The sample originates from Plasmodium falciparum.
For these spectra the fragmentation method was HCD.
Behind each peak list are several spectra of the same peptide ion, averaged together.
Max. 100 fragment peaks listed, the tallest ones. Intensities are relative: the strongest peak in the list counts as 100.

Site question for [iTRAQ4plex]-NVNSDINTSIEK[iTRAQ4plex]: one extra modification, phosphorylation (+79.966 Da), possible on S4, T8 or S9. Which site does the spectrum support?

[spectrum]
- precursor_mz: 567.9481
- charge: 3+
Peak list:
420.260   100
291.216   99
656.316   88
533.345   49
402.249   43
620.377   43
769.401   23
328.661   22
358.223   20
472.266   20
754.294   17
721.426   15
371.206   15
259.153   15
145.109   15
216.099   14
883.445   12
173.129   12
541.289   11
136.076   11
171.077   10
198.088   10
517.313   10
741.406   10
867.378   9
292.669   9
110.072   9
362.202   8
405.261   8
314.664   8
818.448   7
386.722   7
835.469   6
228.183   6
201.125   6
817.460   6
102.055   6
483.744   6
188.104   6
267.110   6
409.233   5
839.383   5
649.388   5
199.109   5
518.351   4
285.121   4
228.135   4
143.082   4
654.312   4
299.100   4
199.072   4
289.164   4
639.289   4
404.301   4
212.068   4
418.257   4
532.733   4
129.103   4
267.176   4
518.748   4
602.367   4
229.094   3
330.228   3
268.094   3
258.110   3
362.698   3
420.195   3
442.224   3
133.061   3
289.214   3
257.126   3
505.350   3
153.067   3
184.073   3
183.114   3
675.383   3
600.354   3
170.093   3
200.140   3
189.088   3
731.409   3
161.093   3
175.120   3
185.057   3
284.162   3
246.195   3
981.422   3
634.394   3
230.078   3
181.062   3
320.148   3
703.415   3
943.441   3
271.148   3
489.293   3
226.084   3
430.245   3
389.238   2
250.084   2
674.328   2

A fit to y5 at 721.426, b5 at 754.294 and b6 at 867.378 is obtained with S4 and not with T8. ion(s): y4 at 620.377, y5 at 721.426 and b5 at 754.294 | fits: S4 | does not fit: S9. The modification lies on S4, hence [iTRAQ4plex]-NVNS[Phospho]DINTSIEK[iTRAQ4plex].

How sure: 99%
Fragment ions:
102.06,imm(E)
145.11,intact tag
161.09,internal TS-CO
171.08,internal TS-H2O
173.13,internal SI-CO
183.11,internal SI-H2O
188.10,internal NT-CO
189.09,internal TS
198.09,internal NT-H2O
200.14,internal IN-CO
201.13,internal SI
216.10,internal NT
228.14,internal IN
259.15,b1
267.18,y3^2+
291.22,y1
330.23,a2
358.22,b2
402.25,y2-H2O
409.23,y6-H2O^2+
420.26,y2
472.27,b3
533.35,y3
541.29,b4-H3PO4
602.37,y4-H2O
620.38,y4
656.32,b5-H3PO4
703.42,y5-H2O
721.43,y5
754.29,b5
769.40,b6-H3PO4
817.46,y6-H2O
818.45,y6-NH3
835.47,y6
839.38,a6
867.38,b6
883.45,b7-H3PO4
981.42,b7